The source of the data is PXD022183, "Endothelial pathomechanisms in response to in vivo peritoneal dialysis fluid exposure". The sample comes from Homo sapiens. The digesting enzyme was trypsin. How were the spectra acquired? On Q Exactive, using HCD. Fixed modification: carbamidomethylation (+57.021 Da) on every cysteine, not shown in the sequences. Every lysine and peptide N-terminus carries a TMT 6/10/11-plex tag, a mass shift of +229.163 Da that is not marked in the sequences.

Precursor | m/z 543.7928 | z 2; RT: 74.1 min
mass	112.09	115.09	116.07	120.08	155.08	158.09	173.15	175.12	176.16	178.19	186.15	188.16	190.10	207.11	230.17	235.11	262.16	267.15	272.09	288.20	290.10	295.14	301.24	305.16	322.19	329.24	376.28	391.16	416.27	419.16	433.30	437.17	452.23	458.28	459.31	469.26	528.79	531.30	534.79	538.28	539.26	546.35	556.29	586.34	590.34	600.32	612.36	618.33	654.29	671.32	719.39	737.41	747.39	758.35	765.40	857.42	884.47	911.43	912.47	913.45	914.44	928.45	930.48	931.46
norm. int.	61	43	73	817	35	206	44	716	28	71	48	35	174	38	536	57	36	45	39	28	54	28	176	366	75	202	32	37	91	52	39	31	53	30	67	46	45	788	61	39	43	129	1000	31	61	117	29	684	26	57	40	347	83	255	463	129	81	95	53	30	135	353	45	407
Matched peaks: 175.12 y1+; 322.19 y2+; 469.26 y3+; 556.29 y4+; 671.32 y5+; 758.35 y6+; 329.24 b1+; 416.27 b2+; 531.30 b3+; 618.33 b4+; 765.40 b5+; 912.47 b6+; 158.09 y1-NH3+; 305.16 y2-NH3+; 452.23 y3-NH3+; 538.28 y4-H2O+; 539.26 y4-NH3+; 654.29 y5-NH3+; 600.32 b4-H2O+; 747.39 b5-H2O+; 301.24 a1+; 590.34 a4+; 737.41 a5+; 884.47 a6+; 534.79 parent-H2O++; 207.11 internal-SF-CO; 235.11 internal-SF; 267.15 internal-FF-CO; 272.09 internal-SDS-H2O; 290.10 internal-SDS; 295.14 internal-FF; 437.17 internal-SDSF; 112.09 imm(R-NH3); 120.08 imm(F); 230.17 intact tag
Best candidate: VSDSFFR, high
Modifications: only the fixed ones
Chemical formula: C47[13C]4H76N11[15N]O14
Theoretical neutral mass: 1085.5708 Da
Share of listed intensity explained: 77%
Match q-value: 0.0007
Residues whose order the peaks leave open: none